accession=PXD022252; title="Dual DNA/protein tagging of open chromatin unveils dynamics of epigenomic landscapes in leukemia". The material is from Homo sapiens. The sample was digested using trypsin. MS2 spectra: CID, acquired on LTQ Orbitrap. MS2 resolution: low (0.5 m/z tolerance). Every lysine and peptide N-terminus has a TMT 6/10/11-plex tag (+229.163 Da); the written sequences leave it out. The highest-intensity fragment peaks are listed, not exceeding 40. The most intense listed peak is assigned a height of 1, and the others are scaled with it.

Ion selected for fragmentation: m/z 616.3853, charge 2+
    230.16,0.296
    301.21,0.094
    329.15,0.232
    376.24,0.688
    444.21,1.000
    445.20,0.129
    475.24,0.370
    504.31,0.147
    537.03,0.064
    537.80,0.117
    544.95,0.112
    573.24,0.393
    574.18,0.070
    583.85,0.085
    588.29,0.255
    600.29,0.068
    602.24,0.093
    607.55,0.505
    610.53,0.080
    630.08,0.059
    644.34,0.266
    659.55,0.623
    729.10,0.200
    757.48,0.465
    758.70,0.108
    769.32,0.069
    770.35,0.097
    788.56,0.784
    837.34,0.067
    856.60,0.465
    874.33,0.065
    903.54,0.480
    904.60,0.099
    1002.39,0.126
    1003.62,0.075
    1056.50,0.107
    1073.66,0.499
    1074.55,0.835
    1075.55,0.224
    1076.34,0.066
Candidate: VDEALVK (toss-up) or VDEAIVK (toss-up)
Peaks accounted for (best match):
301.21 a1
329.15 b1
376.24 y1
444.21 b2
445.20 b2 iso1
475.24 y2
573.24 b3
574.18 b3 iso1
588.29 y3
607.55 prec-H2O++
644.34 b4
659.55 y4
757.48 b5
770.35 y5-H2O
788.56 y5
856.60 b6
903.54 y6
904.60 y6 iso1